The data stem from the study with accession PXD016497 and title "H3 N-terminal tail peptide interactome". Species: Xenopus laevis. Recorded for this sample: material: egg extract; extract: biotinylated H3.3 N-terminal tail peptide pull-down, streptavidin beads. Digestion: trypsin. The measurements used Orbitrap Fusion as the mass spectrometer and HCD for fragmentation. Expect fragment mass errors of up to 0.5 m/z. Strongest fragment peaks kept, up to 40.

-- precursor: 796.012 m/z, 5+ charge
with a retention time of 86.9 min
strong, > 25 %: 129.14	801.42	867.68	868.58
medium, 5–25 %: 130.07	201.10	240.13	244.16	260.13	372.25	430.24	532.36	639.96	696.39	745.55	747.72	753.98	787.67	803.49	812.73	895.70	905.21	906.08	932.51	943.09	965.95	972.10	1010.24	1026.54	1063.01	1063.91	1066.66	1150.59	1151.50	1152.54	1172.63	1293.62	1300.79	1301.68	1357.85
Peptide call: KEVIQDVTLHDLDVANARPQGGQDILSMMGQLMKPK
Confidence: 90%
Mods: none; Formula: C170H287N49O54S3; Calculated monoisotopic mass: 3975.0380 Da; Matched intensity: 60%; Bond coverage: 13 of 35
Ion assignments: 129.14: y1-H2O; 240.13: b2-H2O; 244.16: y2; 372.25: y3; 532.36: y9++; 639.96: b11++; 696.39: b6-NH3 or b12++; 753.98: b13++; 801.42: y7; 803.49: b14++; 867.68: b24+++ or y16++; 905.21: b25+++; 932.51: y8; 943.09: b26+++; 972.10: b27+++; 1026.54: b9; 1293.62: y24++; 1300.79: b24++